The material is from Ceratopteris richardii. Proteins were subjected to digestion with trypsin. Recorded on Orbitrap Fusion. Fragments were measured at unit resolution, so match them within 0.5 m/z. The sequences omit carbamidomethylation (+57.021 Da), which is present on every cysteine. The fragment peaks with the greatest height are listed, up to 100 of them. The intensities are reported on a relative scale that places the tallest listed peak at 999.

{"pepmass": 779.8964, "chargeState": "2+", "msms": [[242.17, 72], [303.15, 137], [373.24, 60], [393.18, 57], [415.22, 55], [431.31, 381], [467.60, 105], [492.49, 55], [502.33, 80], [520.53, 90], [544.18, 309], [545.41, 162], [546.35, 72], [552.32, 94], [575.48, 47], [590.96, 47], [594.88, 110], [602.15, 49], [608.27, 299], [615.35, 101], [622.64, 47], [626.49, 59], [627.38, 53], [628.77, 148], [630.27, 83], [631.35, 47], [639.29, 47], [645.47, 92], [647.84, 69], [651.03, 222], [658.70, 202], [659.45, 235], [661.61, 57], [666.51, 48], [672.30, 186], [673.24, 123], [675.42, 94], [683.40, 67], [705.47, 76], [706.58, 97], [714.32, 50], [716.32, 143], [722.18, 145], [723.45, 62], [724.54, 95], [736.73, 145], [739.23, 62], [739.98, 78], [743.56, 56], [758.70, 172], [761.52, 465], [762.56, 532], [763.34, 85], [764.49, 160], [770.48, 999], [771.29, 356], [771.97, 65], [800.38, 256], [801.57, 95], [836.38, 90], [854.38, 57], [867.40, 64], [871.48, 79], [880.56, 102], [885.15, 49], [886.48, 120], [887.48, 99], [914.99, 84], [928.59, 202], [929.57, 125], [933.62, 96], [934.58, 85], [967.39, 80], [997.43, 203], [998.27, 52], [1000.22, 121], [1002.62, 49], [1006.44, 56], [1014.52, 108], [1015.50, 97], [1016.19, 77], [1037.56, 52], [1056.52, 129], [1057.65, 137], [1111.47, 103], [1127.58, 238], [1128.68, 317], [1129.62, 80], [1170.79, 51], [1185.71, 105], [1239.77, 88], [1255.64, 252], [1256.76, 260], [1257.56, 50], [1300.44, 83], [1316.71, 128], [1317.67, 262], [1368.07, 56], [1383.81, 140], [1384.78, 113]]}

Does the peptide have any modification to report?
Yes. The peptide carries the following: cyclisation to pyroglutamate on the N-terminus.

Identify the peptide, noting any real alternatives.
[-17.0265]-QILEYQQQLEQR (prob. 99%)

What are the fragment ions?
303.15 [y_2], 415.22 [y_3-NH3], 467.60 [b_4], 630.27 [b_5], 724.54 [y_11^2+], 770.48 [prec-H2O^2+], 886.48 [b_7], 1014.52 [b_8], 1127.58 [b_9], 1239.77 [b_10-NH3], 1256.76 [b_10], 1316.71 [y_10-H2O], 1317.67 [y_10-NH3]

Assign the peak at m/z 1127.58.
m/z 1127.58 is identified as b_9, representing the first 9 residues (QILEYQQQL), charge 1+.

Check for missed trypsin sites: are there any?
Missed cleavages: none.